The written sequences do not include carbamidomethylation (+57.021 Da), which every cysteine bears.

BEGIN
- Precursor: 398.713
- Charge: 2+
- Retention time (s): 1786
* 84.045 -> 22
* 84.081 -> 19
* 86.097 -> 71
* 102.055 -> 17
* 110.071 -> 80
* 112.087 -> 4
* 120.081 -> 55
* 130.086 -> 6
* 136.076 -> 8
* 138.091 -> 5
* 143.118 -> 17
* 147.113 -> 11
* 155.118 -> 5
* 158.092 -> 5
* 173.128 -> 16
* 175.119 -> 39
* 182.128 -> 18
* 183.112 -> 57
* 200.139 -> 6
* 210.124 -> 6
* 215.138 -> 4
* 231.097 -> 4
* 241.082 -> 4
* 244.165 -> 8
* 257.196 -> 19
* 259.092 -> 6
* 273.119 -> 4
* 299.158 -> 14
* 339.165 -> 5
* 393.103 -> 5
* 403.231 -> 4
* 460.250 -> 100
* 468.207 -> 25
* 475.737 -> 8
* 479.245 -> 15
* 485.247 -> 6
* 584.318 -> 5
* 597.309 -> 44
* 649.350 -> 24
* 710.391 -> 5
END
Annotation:
mz,ion
84.081,Imm-K-NH3
86.097,Imm-L/I
120.081,Imm-F
130.086,y1-NH3
147.113,y1
479.245,y5
649.350,y7
Hits:
#1 FGISTGSK [very likely]
Theoretical neutral mass: 795.4127 Da; Explained intensity: 26%; Backbone bonds with an ion: 3 of 7; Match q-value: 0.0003; Observed mass: 795.411 Da
Another precursor seems to contribute: QVEEIHGLDR/3 at m/z 399.21, with y1 175.119, y3 403.231, y4 460.250, y5 597.309, y6 710.391

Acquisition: The sample analysed here came from Schistosoma mansoni. Reanalysis of shotgun proteomics data from dissected esophageal fragments of adult Schistosoma mansoni worms, aimed at characterising esophageal gland proteins (such as MEG proteins) as potential vaccine antigens. The original design compared esophageal fragments with the posterior male body as a reference proteome. Sample conditions: material: esophageal fragment of adult worm; time: adult, 45 days after mouse infection. The digestion used trypsin. The instrument used was Q Exactive HF.